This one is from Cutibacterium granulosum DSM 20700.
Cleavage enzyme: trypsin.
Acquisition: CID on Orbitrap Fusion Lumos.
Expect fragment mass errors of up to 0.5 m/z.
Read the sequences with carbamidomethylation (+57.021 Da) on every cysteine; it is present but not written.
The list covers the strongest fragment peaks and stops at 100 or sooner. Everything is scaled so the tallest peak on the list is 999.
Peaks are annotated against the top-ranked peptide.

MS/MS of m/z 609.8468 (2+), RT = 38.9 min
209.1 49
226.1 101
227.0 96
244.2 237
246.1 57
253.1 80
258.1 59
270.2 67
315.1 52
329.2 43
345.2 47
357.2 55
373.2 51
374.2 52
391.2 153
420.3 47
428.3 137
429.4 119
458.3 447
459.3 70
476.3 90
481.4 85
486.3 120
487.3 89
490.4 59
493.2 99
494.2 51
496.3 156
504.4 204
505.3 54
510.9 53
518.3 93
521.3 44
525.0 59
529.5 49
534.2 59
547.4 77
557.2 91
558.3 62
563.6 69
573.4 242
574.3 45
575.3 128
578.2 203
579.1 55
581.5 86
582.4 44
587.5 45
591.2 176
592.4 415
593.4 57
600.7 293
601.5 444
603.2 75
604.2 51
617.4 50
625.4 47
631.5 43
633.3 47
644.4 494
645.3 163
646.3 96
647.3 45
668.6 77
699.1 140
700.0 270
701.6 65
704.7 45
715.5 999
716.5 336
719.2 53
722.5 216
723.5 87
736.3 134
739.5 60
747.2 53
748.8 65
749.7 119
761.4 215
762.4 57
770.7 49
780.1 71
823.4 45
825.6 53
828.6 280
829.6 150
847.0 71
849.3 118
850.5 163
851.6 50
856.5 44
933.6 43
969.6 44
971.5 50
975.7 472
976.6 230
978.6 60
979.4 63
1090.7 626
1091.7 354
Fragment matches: 715.5 [y_7], 1090.7 [y_10], 644.4 [y_6], 975.7 [y_9], 458.3 [y_4], 1091.7 [y_10 13C], 716.5 [y_7 13C], 828.6 [y_8], 573.4 [y_5], 244.2 [b_2], 976.6 [y_9 13C], 761.4 [b_7], 504.4 [b_4], 645.3 [y_6 13C], 391.2 [b_3], 829.6 [y_8 13C], 575.3 [b_5], 486.3 [b_4-H2O], 476.3 [a_4], 547.4 [a_5], 459.3 [y_4 13C], 246.1 [y_2], 762.4 [b_7 13C], 505.3 [b_4 13C], 374.2 [b_3-NH3], 373.2 [b_3-H2O], 574.3 [y_5 13C], 856.5 [b_8-H2O]
Proposed sequence: KDFIAADIVAR
Reliability: very high
Calculated monoisotopic mass: 1217.6768 Da; Explained intensity: 49%; Bonds covered: 8 of 10; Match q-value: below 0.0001; Measured neutral mass: 1217.679 Da